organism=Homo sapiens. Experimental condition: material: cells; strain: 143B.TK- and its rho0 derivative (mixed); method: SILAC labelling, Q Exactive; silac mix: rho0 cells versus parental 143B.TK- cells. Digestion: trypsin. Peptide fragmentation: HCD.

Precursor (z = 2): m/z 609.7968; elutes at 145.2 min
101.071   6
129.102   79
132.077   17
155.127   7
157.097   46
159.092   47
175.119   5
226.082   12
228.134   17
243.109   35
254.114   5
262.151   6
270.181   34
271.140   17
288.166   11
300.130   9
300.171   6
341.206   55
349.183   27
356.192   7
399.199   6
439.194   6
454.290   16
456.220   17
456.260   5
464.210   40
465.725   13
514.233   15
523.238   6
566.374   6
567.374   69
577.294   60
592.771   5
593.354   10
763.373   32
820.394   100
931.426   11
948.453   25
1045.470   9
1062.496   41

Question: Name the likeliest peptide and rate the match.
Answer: (+43.01)-INQGWLDSSR, probability 0.99

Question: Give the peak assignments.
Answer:
820.39  y7
129.10  a1
577.29  y5
159.09  imm. W
157.10  b1
1062.50  y9
464.21  y4
243.11  internal NQ
763.37  y6
349.18  y3
948.45  y8
456.22  b4
271.14  b2
465.73  y8-H2O^2
931.43  y8-NH3
300.13  internal NQG
1045.47  y9-NH3
399.20  b3
439.19  b4-NH3
101.07  imm. Q
262.15  y2
523.24  y9-NH3^2
300.17  internal WL
175.12  y1
254.11  b2-NH3

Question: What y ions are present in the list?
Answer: y1, y2, y3, y4, y5, y6, y7, y8 and y9.

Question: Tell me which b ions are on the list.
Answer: b1, b2, b3 and b4.

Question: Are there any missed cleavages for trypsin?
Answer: There are none.

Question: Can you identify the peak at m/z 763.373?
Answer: m/z 763.373: y6, the last 6 residues (WLDSSR), charge 1+.